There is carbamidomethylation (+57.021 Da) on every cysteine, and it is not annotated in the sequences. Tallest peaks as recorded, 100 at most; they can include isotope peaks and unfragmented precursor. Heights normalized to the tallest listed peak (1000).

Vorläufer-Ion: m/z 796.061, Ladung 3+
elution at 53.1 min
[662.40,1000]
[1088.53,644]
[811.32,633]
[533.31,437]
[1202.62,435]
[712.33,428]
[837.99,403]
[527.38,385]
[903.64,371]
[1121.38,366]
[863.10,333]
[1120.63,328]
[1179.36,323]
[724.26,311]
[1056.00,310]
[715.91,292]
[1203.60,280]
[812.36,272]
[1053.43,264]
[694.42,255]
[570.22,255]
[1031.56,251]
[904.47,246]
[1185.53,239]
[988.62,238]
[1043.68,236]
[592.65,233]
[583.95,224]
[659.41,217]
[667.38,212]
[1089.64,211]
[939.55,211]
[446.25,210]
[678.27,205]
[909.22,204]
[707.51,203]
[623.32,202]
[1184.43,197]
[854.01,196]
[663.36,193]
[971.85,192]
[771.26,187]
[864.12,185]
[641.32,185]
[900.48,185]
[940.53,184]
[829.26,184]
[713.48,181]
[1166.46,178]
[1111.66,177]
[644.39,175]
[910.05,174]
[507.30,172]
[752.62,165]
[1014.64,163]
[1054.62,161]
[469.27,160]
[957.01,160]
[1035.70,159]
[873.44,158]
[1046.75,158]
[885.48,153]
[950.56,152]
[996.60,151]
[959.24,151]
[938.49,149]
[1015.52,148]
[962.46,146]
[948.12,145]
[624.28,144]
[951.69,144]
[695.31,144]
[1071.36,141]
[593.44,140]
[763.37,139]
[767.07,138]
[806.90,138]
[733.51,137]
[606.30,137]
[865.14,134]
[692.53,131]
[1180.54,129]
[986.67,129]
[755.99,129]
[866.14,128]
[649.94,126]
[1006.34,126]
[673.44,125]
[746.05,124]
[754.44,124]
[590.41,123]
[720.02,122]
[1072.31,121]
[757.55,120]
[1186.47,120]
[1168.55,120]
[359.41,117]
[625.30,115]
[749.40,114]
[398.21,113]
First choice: NPADATAAVQNMNGQQIESSVLK
Est. probability: 99%
Matched intensity: 48%
Cleavages seen: 17 of 22
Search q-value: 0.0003
Source protein: RRM domain-containing protein (TCDM_01271, V5BZ70)
Organism: Trypanosoma cruzi
Residues whose order the peaks leave open: N1-D4, Q16-I17, V21-L22
Assignments: 446.25 y4+, 533.31 y5+, 662.40 y6+, 903.64 y8+, 1031.56 y9+, 1088.53 y10+, 1202.62 y11+, 667.38 y12++, 724.26 y13++, 837.99 y15++, 873.44 y16++, 909.22 y17++, 398.21 b4+, 469.27 b5+, 570.22 b6+, 641.32 b7+, 712.33 b8+, 811.32 b9+, 1053.43 b11+, 527.38 b11++, 1184.43 b12+, 649.94 b13++, 678.27 b14++, 863.10 b17++, 1014.64 b20++, 1120.63 b22++, 644.39 y6-H2O+, 885.48 y8-H2O+, 663.36 y6+ M+1, 713.48 b8+ M+1, 812.36 b9+ M+1, 904.47 y8+ M+1, 1054.62 b11+ M+1, 1089.64 y10+ M+1, 1203.60 y11+ M+1

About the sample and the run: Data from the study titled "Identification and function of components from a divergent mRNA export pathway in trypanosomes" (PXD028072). Species of origin: Trypanosoma cruzi Dm28c. Recorded for this sample: strain: Dm28c; treatment: pull-down bait TcSub2. The peptides come from proteins digested with trypsin. Which instrument? LTQ Orbitrap XL ETD. Fragment masses are of low resolution, good to about 0.5 m/z.